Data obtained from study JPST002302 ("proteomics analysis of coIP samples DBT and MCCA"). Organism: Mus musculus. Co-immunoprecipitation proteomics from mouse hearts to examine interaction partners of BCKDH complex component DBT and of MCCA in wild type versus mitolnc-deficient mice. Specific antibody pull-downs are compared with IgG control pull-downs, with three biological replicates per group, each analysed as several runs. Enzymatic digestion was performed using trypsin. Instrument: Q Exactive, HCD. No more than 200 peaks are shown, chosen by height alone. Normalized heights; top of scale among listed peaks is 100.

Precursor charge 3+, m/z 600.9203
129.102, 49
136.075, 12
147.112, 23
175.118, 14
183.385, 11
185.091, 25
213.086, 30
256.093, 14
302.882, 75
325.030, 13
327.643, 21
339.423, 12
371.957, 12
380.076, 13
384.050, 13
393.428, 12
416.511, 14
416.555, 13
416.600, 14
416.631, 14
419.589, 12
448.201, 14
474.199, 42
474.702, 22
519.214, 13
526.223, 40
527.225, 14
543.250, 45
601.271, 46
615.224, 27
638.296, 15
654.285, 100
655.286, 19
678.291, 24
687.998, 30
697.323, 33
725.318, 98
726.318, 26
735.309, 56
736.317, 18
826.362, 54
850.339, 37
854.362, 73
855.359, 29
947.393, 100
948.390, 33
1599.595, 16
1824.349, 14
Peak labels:
129.102,y1-H2O
147.112,y1
185.091,int PD-CO
213.086,int PD
327.643,b5++
448.201,y4
474.199,y9++
474.702,y9++ isotope
526.223,b4
527.225,b4 isotope
543.250,int REEQ
615.224,int PDGTED
654.285,b5
655.286,b5 isotope
678.291,y6
697.323,a6
725.318,b6
726.318,b6 isotope
735.309,y7
736.317,y7 isotope
826.362,a7
850.339,y8
854.362,b7
855.359,b7 isotope
947.393,y9
948.390,y9 isotope
First choice: (pyro)-QREEQAEPDGTEDADK - very strong
Mods: cyclisation to pyroglutamate on the N-terminus; Monoisotopic mass: 1799.7446 Da; Precursor error: -3.1 ppm; Bond coverage: 9 of 15; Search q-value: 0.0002; Source protein: Myosin-6 (Myh6, Q02566); Residues: 369-384; Residues whose order the peaks leave open: Q1-E4, T11-E12, D13-D15